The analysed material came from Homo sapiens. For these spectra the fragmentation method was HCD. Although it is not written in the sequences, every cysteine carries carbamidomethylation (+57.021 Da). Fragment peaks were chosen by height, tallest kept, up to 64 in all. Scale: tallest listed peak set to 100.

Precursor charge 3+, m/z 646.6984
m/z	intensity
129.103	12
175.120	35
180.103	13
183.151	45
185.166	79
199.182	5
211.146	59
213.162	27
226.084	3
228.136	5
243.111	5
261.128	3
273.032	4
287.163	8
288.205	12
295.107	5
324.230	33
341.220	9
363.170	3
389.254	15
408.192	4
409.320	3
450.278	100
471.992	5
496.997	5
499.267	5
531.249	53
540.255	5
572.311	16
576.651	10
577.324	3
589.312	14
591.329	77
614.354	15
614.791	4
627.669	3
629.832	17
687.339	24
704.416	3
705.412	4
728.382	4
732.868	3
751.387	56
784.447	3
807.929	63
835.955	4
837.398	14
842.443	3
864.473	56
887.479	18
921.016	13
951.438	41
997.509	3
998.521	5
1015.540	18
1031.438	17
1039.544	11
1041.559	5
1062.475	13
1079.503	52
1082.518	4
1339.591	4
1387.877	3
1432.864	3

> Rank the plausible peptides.
PLIIKDDEDVRENIIR
Certainty: near certain, 99%
Competing matches: -

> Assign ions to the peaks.
175.120  y1
183.151  a2
211.146  b2
228.136  internal-NI
288.205  y2
324.230  b3
341.220  internal-NII
450.278  y7++
499.267  internal-VREN
572.311  y9++
576.651  y14+++
629.832  y10++
687.339  y11++
751.387  y12++
807.929  y13++
864.473  y14++
921.016  y15++
1039.544  b9